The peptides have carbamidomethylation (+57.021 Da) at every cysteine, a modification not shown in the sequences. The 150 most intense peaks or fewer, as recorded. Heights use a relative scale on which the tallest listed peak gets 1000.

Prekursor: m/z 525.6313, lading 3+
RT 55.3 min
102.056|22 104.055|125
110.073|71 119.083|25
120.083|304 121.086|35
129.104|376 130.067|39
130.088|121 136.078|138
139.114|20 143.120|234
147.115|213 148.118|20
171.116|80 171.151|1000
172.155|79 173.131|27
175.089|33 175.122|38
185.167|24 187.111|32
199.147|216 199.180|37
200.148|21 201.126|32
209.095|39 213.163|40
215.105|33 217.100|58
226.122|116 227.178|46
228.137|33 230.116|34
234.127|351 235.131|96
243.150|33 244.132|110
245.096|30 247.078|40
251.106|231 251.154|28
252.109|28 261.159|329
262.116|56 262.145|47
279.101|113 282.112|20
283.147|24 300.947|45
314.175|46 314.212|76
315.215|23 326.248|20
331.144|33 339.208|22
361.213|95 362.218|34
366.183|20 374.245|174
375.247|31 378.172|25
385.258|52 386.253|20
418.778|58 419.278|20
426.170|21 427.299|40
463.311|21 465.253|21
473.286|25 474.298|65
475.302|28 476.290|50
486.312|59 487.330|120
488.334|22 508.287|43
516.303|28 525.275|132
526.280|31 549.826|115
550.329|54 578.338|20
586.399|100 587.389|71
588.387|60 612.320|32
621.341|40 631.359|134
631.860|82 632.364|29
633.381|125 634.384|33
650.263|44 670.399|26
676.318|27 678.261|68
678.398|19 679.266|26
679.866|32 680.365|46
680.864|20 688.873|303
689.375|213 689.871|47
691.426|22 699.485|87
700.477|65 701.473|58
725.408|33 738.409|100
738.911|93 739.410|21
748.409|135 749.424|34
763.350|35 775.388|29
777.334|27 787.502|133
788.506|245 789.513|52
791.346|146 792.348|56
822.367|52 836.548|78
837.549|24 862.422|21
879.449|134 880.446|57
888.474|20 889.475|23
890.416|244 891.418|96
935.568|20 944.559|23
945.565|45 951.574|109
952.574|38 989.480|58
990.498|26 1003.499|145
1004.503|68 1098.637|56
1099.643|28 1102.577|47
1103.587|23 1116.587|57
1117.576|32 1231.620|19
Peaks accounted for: y1 +K 147.12, y2 +N 261.16, y3 +L 374.25, y4 +I 487.33, y5 +V 586.40, y6 +L 699.49, y7 +H 836.55, y7^2 418.78, y8 +D 951.57, y8^2 476.29, y9 +F 1098.64, y9^2 549.83, y10^2 +Y 631.36, y11^2 +D 688.87, y12^2 +V 738.41, b2 +VV 199.15, b3 +D 314.18, b8 989.48, y1-18 129.10, y1-17 130.09, y2-18 243.15, y2-17 244.13, y11-18^2 679.87, y11-17^2 680.37, a2 171.15, internal LV-28 185.17, internal VD-28 187.11, internal LV 213.16, internal VD 215.11, internal IL 227.18, internal LN 228.14, internal DY-28 251.11, internal HL 251.15, internal DY 279.10, internal LVI 326.25, internal DHL 366.18, internal VDY 378.17, internal DYF 426.17, internal HLVI 463.31, internal DHLV 465.25, imm H 110.07, imm F 120.08, imm Y 136.08, imm F+i 121.09, y1+i 148.12, a2+i 172.16, b2+i 200.15, internal DY-28+i 252.11, y3+i 375.25, y7^2+i 419.28, y4+i 488.33, y9^2+i 550.33, y10^2+i 631.86, y10^2+2i 632.36, y11-17^2+i 680.86, y11^2+i 689.38, y11^2+2i 689.87, y12^2+i 738.91, y12^2+2i 739.41, y7+i 837.55, y8+i 952.57, y9+i 1099.64
Shortlist:
- VVDYFDHLVILNK: 99%
Mods: none
Molecular formula: C75H115N17O20
Calculated mass: 1573.8504 Da
Cleavages seen: 12 of 12
Order not shown by the fragments: none

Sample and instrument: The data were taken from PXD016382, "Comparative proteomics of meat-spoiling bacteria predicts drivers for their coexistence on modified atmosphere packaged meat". Experimental condition: material: bacterial cells; medium: meat simulation medium; time: exponential growth phase. enzyme=trypsin. Acquisition: HCD on Q Exactive HF-X.